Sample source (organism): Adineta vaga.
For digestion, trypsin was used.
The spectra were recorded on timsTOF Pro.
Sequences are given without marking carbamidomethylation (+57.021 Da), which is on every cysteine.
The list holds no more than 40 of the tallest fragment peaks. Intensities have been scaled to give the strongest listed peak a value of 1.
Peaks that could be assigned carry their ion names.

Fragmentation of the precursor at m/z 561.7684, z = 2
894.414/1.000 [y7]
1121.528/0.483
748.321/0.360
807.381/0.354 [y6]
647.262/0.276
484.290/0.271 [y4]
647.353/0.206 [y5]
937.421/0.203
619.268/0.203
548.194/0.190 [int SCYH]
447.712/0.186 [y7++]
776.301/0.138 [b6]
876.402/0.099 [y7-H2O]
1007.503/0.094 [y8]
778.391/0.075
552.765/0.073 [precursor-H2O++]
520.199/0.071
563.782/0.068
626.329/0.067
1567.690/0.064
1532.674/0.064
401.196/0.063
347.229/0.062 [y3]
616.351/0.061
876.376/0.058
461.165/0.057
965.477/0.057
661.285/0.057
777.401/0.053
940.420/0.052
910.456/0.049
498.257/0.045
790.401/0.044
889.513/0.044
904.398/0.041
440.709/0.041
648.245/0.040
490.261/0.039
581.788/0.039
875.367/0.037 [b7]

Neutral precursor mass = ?
It is 1121.522 Da, since (m/z − 1.00728) × 2 gives that value.

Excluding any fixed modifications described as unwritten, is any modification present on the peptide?
No modifications to list.

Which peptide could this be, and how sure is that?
{"DLSCYHVTK": 0.99}